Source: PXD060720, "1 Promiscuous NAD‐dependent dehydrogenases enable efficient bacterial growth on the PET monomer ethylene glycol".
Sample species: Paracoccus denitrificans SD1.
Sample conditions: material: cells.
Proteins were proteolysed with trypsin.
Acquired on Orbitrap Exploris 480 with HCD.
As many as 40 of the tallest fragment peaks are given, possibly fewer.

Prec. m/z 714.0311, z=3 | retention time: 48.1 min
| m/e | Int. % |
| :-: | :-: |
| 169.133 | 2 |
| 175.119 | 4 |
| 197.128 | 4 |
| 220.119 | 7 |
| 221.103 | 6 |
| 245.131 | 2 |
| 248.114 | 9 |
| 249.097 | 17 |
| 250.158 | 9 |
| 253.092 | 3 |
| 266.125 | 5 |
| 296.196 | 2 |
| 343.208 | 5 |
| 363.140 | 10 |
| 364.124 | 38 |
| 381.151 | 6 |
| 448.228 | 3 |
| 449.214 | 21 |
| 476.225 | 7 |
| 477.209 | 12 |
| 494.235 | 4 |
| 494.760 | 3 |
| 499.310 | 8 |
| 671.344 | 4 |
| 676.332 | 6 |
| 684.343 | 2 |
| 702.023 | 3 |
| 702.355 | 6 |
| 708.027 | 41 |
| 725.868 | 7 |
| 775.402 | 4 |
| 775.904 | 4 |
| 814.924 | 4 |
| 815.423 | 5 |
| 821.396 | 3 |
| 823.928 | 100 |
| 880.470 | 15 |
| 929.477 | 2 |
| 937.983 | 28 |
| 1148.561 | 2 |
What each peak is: y1 = 175.119; y3 = 343.208; y4 = 499.310; y4^2 = 250.158; y9^2 = 494.760; y12^2 = 676.332; y13^2 = 725.868; y14^2 = 775.402; y15^2 = 823.928; y16^2 = 880.470; y17^2 = 937.983; y18^3 = 671.344; b2 = 266.125; b3 = 381.151; b4 = 494.235; b15^2 = 821.396; y6-NH3 = 684.343; y15-H2O^2 = 814.924; y17-NH3^2 = 929.477; b2-H2O = 248.114; b2-NH3 = 249.097; b3-H2O = 363.140; b3-NH3 = 364.124; b4-H2O = 476.225; b4-NH3 = 477.209; prec-H2O^3 = 708.027; internal PV-CO = 169.133; internal PV = 197.128; internal HD = 253.092; internal PVV = 296.196; y14^2 iso1 = 775.904; y15-H2O^2 iso1 = 815.423
First choice: QHDIPVVFSESTVSDRPAR
Confidence in the match: firm
Runners-up: -
Formula: C92H146N28O31
Monoisotopic mass: 2139.0709 Da
Intensity explained: 88%
Cleavages seen: 11 of 18
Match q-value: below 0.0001
Protein's organism: Paracoccus denitrificans